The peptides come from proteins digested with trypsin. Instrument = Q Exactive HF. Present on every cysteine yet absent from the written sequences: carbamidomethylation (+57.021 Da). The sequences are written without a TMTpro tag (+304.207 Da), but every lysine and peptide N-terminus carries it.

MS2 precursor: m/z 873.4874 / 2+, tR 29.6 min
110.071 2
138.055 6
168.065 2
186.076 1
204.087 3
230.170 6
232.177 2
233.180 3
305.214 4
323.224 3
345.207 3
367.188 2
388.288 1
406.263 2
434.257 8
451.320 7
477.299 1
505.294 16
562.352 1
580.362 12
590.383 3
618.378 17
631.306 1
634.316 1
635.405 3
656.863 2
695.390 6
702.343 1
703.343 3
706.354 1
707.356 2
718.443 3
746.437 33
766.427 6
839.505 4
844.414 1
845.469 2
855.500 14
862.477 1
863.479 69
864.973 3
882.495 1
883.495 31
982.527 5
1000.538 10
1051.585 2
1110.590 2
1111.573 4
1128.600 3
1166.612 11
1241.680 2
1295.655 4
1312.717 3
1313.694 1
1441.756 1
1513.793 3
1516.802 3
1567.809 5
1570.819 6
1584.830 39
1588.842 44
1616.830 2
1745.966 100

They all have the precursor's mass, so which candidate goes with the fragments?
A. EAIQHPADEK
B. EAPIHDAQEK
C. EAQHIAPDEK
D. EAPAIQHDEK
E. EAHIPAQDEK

Choice A, EAIQHPADEK. How many b and y ions does each candidate match? 18 for A, 9 for B, 13 for C, 11 for D and 11 for E.

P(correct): 99%
Labelled peaks: 110.071 is H immonium, 305.214 is intact tag, 406.263 is a1, 434.257 is b1, 451.320 is y1, 477.299 is a2, 505.294 is b2, 562.352 is y2-H2O, 580.362 is y2, 590.383 is a3, 618.378 is b3, 656.863 is y9²⁺, 695.390 is y3, 718.443 is a4, 746.437 is b4, 766.427 is y4, 845.469 is y5-H2O, 855.500 is a5, 863.479 is y5, 864.973 is precursor-NH3²⁺, 883.495 is b5, 982.527 is y6-H2O, 1000.538 is y6, 1051.585 is b7, 1110.590 is y7-H2O, 1111.573 is y7-NH3, 1128.600 is y7, 1166.612 is b8, 1241.680 is y8, 1295.655 is b9, 1312.717 is y9, 1745.966 is precursor